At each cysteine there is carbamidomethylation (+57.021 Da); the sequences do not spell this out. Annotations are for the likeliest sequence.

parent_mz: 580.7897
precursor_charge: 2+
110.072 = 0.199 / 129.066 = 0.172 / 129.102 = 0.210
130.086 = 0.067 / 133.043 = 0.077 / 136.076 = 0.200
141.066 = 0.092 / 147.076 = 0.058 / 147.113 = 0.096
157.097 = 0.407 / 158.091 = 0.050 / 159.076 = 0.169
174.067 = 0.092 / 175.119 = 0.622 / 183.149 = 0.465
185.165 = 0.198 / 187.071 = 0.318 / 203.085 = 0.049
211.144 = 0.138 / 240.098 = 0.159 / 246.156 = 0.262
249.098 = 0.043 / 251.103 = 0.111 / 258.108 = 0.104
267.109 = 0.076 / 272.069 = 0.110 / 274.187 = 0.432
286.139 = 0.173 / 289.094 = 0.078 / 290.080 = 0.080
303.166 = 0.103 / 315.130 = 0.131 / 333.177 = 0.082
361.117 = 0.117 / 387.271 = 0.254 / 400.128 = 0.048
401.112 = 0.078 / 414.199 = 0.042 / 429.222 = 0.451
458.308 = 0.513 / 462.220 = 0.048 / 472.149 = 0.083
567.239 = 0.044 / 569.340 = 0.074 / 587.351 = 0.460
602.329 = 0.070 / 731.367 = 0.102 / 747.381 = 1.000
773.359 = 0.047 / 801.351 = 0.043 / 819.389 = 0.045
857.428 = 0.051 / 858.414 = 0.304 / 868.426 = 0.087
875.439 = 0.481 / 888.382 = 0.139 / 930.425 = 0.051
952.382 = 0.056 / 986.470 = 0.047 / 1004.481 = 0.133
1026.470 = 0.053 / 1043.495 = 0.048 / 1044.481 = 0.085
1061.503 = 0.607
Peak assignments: 175.119 (y1 +R), 274.187 (y2 +V), 387.271 (y3 +I), 458.308 (y4 +A), 587.351 (y5 +E), 747.381 (y6 +C), 875.439 (y7 +Q), 1004.481 (y8 +E), 1061.503 (y9 +G), 157.097 (b2 +VG), 286.139 (b3 +E), 414.199 (b4 +Q), 158.091 (y1-NH3), 569.340 (y5-H2O), 857.428 (y7-H2O), 858.414 (y7-NH3), 429.222 (y7-H2O²⁺), 1043.495 (y9-H2O), 1044.481 (y9-NH3), 129.102 (a2), 159.076 (int(GE-CO)), 187.071 (int(GE)), 240.098 (int(EQ-H2O)), 258.108 (int(EQ)), 272.069 (int(CE-H2O)), 289.094 (int(QC)), 290.080 (int(CE)), 315.130 (int(GEQ)), 361.117 (int(CEA)), 133.043 (imm. C(cam))
Sequence: VGEQCEAIVR, high
Error: -0.6 ppm
Backbone bonds with an ion: 9 of 9
Precursor neutral mass: 1159.565 Da
Stretches of unproven order: none

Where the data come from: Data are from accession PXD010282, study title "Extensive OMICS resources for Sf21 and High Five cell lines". The study's record names Spodoptera frugiperda and Trichoplusia ni. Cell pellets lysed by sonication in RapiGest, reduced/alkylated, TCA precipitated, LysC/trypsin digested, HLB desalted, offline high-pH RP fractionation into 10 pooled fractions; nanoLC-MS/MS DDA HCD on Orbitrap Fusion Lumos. Sample conditions: strain: Sf21; material: cells; extract: tryptic peptides, high pH reversed-phase prefractionated; method: MaxQuant Andromeda peak list, HCD FTMS. The peptides come from proteins digested with trypsin. Charge deconvolution was applied to those fragments whose charge was readable.